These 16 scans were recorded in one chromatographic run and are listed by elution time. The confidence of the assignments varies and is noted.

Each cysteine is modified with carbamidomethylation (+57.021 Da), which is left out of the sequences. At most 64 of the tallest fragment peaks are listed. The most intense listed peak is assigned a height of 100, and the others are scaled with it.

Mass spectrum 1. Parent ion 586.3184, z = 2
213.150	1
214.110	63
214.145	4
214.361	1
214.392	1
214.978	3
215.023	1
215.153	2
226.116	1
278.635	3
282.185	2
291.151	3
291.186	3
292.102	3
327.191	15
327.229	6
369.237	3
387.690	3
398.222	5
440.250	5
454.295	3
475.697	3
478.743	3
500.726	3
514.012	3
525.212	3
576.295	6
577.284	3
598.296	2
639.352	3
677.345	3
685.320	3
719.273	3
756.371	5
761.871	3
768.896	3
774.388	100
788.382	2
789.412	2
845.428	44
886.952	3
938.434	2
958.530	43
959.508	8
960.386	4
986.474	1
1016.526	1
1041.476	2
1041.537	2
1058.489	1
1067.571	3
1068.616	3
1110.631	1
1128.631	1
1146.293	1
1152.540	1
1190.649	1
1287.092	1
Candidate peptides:
#1 NVLAPTAVDSGK: 0.90
PTMs: none
Calculated monoisotopic mass: 1170.6245 Da
Matched intensity: 70%
Cleavages seen: 5 of 11
Protein's organism: Corchorus olitorius
Fragment annotation:
576.295  y6
677.345  y7
774.388  y8
387.690  y8²⁺
845.428  y9
958.530  y10
214.110  b2
327.191  b3
398.222  b4
756.371  y8-H2O

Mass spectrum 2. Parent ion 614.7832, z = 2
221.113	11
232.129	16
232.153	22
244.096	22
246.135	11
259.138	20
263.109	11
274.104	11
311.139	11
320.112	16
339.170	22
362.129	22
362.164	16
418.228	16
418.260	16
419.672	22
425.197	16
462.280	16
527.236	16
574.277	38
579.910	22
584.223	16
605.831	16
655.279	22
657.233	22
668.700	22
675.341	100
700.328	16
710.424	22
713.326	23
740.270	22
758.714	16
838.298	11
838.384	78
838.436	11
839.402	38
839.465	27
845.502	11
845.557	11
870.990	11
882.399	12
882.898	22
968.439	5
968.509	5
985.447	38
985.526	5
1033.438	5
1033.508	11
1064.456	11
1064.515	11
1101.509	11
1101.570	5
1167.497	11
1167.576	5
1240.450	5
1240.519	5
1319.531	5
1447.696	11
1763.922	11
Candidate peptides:
#1 AGDFYTGVADGR: 0.90
PTMs: none
Calculated monoisotopic mass: 1227.5520 Da
Matched intensity: 30%
Cleavages seen: 5 of 11
Protein's organism: Corchorus olitorius
Fragment annotation:
574.277  y6
675.341  y7
838.384  y8
985.447  y9
244.096  b3
655.279  b6
882.399  b9
968.439  y9-NH3

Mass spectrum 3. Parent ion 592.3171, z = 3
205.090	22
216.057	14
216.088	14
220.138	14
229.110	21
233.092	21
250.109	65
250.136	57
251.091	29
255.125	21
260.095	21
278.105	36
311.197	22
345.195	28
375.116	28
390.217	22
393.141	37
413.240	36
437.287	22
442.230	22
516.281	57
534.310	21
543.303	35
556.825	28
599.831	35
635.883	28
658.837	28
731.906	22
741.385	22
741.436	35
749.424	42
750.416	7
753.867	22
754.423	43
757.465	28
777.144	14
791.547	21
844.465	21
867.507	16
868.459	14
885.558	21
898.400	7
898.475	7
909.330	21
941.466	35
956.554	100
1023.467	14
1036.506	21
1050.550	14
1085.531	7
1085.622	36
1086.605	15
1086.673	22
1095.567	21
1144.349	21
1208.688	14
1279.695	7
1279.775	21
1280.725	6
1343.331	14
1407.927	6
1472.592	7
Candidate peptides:
#1 NYDIALEAQIKPSGQK: 0.90
PTMs: none
Calculated monoisotopic mass: 1773.9261 Da
Matched intensity: 38%
Cleavages seen: 7 of 15
Protein's organism: Corchorus olitorius
Fragment annotation:
516.281  y5
757.465  y7
956.554  y9
1085.622  y10
543.303  y10²⁺
599.831  y11²⁺
749.424  y14²⁺
278.105  b2
393.141  b3
250.136  y5-NH3²⁺
867.507  y8-H2O
534.310  y10-H2O²⁺
260.095  b2-H2O
413.240  internal DIAL
442.230  internal LEAQ

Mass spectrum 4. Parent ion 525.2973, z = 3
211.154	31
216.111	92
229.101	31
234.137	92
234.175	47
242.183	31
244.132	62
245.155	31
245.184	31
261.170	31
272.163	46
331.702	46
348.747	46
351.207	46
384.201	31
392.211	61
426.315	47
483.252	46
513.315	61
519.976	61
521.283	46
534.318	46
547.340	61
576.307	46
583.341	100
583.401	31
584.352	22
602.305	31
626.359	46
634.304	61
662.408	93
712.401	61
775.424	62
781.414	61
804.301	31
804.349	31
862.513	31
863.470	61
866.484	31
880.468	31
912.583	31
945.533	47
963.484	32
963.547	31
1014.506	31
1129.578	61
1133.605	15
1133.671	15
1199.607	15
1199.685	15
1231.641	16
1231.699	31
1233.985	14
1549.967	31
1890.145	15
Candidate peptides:
#1 TNKPGITSLDISLSK: 0.90
PTMs: none
Calculated monoisotopic mass: 1572.8723 Da
Matched intensity: 19%
Cleavages seen: 6 of 14
Protein's organism: Corchorus olitorius
Fragment annotation:
234.137  y2
547.340  y5
331.702  y6²⁺
862.513  y8
963.547  y9
1133.671  y11
712.401  b7
945.533  y9-H2O
781.414  b8-H2O

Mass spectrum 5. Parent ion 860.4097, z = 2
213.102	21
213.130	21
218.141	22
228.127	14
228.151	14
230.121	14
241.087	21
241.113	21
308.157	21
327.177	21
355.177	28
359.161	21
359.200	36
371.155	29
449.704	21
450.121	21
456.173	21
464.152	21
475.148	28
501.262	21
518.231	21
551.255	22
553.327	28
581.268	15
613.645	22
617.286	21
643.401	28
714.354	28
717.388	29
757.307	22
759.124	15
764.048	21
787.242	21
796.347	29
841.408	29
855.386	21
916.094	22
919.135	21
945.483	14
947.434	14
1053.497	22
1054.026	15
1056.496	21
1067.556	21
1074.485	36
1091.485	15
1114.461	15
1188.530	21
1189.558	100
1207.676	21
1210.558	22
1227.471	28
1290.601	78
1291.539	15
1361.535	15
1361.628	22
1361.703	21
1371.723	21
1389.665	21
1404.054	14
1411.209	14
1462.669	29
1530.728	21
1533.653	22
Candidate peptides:
#1 WATATDEEVQEELAK: 0.99
PTMs: none
Calculated monoisotopic mass: 1718.7999 Da
Matched intensity: 29%
Cleavages seen: 9 of 14
Protein's organism: Corchorus olitorius
Fragment annotation:
218.141  y2
717.388  y6
945.483  y8
1074.485  y9
1189.558  y10
1290.601  y11
1361.628  y12
1462.669  y13
1533.653  y14
359.161  b3
1056.496  y9-H2O
757.307  b7-H2O
1114.461  b10-NH3
230.121  a2

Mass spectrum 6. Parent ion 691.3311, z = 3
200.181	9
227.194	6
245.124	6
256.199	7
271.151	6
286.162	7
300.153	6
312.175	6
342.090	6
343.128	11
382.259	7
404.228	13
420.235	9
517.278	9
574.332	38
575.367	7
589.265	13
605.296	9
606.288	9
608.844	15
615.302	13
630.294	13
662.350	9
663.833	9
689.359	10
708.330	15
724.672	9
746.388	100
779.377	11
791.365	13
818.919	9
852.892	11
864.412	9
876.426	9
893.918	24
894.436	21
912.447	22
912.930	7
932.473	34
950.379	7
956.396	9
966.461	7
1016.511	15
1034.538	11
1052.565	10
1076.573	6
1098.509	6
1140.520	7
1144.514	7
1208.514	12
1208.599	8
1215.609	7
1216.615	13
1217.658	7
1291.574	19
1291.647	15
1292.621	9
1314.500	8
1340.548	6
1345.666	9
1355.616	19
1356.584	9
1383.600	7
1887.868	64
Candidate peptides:
#1 AITSTDKFEM(ox)WGDGLQTR: 0.99
PTMs: oxidation on M10
Calculated monoisotopic mass: 2070.9681 Da
Matched intensity: 43%
Cleavages seen: 10 of 17
Protein's organism: Corchorus olitorius
Fragment annotation:
404.228  y3
574.332  y5
689.359  y6
746.388  y7
932.473  y8
1208.514  y10
1355.616  y11
893.918  y15²⁺
1887.868  y16
589.265  b6
864.412  b8
1140.520  b10
1383.600  b12
791.365  y13-NH3²⁺

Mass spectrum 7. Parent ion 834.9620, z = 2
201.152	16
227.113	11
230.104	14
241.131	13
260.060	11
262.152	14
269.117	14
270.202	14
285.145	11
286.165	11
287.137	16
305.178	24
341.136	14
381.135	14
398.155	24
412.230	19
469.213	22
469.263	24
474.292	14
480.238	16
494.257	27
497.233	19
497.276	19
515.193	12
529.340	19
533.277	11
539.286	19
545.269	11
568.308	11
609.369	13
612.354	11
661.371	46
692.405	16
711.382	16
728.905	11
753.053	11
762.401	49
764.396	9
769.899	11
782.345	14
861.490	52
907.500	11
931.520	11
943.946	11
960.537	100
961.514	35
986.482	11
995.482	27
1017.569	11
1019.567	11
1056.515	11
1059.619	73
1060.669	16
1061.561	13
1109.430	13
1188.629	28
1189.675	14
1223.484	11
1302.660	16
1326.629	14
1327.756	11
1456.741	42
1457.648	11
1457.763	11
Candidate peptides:
#1 IVGPNEVVVTQLDGTK: 0.99
PTMs: none
Calculated monoisotopic mass: 1667.9094 Da
Matched intensity: 41%
Cleavages seen: 10 of 15
Protein's organism: Corchorus olitorius
Fragment annotation:
305.178  y3
533.277  y5
661.371  y6
762.401  y7
861.490  y8
960.537  y9
1059.619  y10
1188.629  y11
1302.660  y12
1456.741  y14
728.905  y14²⁺
907.500  b9
769.899  y15-NH3²⁺
539.286  internal PNEVV
1457.763  y14+i

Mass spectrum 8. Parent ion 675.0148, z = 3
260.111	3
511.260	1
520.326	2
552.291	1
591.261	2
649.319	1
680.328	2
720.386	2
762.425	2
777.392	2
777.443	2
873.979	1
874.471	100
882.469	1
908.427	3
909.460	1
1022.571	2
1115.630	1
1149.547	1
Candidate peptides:
#1 VCPSHVLDIQPGEAFVVR: 0.90
PTMs: only the fixed ones
Calculated monoisotopic mass: 2022.0357 Da
Matched intensity: 92%
Cleavages seen: 8 of 17
Protein's organism: Corchorus olitorius
Fragment annotation:
520.326  y4
720.386  y6
777.443  y7
874.471  y8
1115.630  y10
882.469  y16²⁺
260.111  b2
680.328  b6
908.427  b8
511.260  b9²⁺
1149.547  b10
873.979  y16-NH3²⁺

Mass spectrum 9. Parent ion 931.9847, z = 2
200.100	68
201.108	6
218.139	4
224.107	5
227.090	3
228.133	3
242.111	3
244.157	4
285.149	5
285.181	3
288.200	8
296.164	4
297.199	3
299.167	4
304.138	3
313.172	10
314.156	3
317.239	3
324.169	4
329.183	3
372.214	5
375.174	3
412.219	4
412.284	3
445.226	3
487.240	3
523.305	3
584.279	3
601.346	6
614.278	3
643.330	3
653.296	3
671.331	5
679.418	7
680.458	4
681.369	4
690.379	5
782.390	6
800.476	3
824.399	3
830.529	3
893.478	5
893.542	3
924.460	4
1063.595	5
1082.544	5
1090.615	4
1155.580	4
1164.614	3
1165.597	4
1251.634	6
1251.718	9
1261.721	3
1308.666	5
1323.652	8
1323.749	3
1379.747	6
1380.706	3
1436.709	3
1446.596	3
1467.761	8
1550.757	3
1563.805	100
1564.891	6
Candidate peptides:
#1 QALNLLQDNYPEFVAK: 0.90
PTMs: none
Calculated monoisotopic mass: 1861.9574 Da
Matched intensity: 29%
Cleavages seen: 6 of 15
Protein's organism: Corchorus olitorius
Fragment annotation:
690.379  y6
1082.544  y9
1323.652  y11
1436.709  y12
1550.757  y13
200.100  b2
313.172  b3
653.296  y11-H2O²⁺
296.164  b3-NH3
523.305  b5-NH3
1155.580  b10-H2O
285.181  a3
299.167  internal ALN

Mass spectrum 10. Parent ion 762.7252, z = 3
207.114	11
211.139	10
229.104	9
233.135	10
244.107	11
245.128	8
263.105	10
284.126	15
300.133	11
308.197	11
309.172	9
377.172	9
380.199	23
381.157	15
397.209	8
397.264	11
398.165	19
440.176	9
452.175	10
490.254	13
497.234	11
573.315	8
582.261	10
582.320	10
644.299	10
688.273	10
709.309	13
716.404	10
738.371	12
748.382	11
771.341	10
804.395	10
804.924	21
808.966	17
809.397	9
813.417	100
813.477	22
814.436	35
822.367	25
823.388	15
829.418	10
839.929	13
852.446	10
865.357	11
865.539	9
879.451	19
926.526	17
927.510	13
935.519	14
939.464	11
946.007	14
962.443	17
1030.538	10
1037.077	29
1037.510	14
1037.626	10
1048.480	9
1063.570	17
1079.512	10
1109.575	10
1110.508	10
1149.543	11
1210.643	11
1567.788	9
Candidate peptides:
#1 GPENPIAPNWFHLPIAYHGR: 0.90
PTMs: none
Calculated monoisotopic mass: 2285.1494 Da
Matched intensity: 23%
Cleavages seen: 9 of 19
Protein's organism: Corchorus olitorius
Fragment annotation:
716.404  y6
813.417  y7
926.526  y8
1063.570  y9
1210.643  y10
804.395  y13²⁺
839.929  y14²⁺
284.126  b3
398.165  b4

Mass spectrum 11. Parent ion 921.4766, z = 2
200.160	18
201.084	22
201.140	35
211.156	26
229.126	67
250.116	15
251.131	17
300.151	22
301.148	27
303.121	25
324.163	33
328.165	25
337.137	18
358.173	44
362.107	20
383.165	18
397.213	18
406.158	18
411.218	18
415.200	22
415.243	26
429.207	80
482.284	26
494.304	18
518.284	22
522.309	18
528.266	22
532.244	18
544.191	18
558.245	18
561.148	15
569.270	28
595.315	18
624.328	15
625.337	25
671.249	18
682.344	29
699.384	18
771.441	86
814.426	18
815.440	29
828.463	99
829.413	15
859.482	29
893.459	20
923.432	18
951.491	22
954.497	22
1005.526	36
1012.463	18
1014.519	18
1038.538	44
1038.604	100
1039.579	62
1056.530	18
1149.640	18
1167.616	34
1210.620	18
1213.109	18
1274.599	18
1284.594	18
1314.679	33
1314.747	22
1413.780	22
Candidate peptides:
#1 EVEAVFEPLGPGVEELK: 0.90
#2 VEEAVFEPLGPGVEELK: 0.05
Two adjacent residues could be the other way round.
PTMs: none
Calculated monoisotopic mass: 1840.9458 Da
Matched intensity: 38%
Cleavages seen: 9 of 16
Protein's organism: Corchorus olitorius
Fragment annotation under the best match:
518.284  y4
771.441  y7
828.463  y8
1038.604  y10
1167.616  y11
1314.679  y12
1413.780  y13
229.126  b2
358.173  b3
429.207  b4
528.266  b5
1014.519  b9
1149.640  y11-H2O
397.213  internal EPLG
625.337  internal PGVEEL

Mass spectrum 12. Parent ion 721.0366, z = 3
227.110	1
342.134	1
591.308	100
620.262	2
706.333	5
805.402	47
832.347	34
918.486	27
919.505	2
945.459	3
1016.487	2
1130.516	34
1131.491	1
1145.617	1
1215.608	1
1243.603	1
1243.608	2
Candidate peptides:
#1 AYDRNPDLANLLVDPEFAK: 0.99
PTMs: none
Calculated monoisotopic mass: 2160.0851 Da
Matched intensity: 98%
Cleavages seen: 9 of 18
Protein's organism: Corchorus olitorius
Fragment annotation:
591.308  y5
706.333  y6
805.402  y7
918.486  y8
1145.617  y10
620.262  b5
832.347  b7
945.459  b8
1016.487  b9
1130.516  b10
1243.608  b11
1215.608  a11
919.505  y8+i

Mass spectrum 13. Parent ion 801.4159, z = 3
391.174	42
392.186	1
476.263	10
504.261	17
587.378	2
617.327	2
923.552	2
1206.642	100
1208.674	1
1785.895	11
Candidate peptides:
#1 FGWIIPAYTM(ox)PADAQHVTVLR: 0.90
PTMs: oxidation on M10
Calculated monoisotopic mass: 2401.2253 Da
Matched intensity: 99%
Cleavages seen: 6 of 20
Protein's organism: Corchorus olitorius
Fragment annotation:
587.378  y5
923.552  y8
1206.642  y11
1785.895  y16
391.174  b3
504.261  b4
617.327  b5
476.263  a4

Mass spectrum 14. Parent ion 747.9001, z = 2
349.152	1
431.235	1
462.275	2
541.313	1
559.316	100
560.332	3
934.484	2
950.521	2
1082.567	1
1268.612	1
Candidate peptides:
#1 LLGFNDYIPPFAK: 0.90
PTMs: none
Calculated monoisotopic mass: 1493.7919 Da
Matched intensity: 91%
Cleavages seen: 4 of 12
Protein's organism: Corchorus olitorius
Fragment annotation:
462.275  y4
559.316  y5
950.521  y8
1268.612  y11

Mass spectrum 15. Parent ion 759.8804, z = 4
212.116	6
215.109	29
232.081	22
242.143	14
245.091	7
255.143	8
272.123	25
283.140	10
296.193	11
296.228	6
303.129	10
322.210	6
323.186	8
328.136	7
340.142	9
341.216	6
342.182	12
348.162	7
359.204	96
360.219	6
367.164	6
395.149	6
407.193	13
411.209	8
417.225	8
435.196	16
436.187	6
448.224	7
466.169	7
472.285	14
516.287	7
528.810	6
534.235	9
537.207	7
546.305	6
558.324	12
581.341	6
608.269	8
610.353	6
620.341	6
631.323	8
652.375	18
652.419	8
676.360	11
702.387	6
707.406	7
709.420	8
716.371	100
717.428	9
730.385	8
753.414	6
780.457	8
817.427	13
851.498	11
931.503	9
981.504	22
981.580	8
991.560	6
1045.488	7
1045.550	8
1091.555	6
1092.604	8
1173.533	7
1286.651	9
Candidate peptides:
#1 DVGYPVVLGSGVAAACAYLQNNTPM(ox)IPSR: 0.90
PTMs: oxidation on M25
Calculated monoisotopic mass: 3035.4845 Da
Matched intensity: 57%
Cleavages seen: 13 of 28
Protein's organism: Corchorus olitorius
Fragment annotation:
359.204  y3
472.285  y4
716.371  y6
817.427  y7
931.503  y8
1045.488  y9
1173.533  y10
1286.651  y11
215.109  b2
272.123  b3
435.196  b4
631.323  b6
730.385  b7
342.182  y3-NH3
652.375  y6-CH4SO
981.504  y9-CH4SO
407.193  a4
702.387  a7
245.091  internal PM(ox)
296.193  internal PVV
466.169  internal ACAY

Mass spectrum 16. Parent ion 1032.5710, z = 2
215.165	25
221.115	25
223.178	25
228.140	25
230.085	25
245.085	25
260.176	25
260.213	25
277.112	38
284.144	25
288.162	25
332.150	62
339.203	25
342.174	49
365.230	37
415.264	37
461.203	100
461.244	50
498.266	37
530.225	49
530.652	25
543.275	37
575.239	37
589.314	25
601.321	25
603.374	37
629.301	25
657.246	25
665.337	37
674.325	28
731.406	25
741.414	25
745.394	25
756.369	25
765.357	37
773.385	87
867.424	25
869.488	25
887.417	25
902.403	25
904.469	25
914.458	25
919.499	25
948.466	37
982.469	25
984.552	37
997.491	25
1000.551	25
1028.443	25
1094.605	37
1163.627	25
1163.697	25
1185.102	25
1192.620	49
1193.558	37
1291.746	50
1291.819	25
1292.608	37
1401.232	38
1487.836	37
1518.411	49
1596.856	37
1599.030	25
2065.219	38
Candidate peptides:
#1 VPSFENVQIYNLVTSILK: 0.60
Fragment annotation:
1163.697  y10
1291.746  y11
674.325  b6
773.385  b7
1487.836  y13-NH3
756.369  b7-NH3
997.491  b9-NH3
745.394  a7

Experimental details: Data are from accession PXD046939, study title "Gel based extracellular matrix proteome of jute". In terms of species, the sample is from Corchorus olitorius. The study builds a reference extracellular matrix (cell wall) proteome of jute seedlings, the stem-rot-susceptible cultivar O-4. The ECM fraction was purified by mechanical disruption and CaCl2 extraction, checked for purity against crude extract and supernatants on 1-D gels, and gel bands of the enriched fraction were identified by LC-MS/MS in three biological replicates. Proteins were digested with trypsin. Instrument = TripleTOF 6600.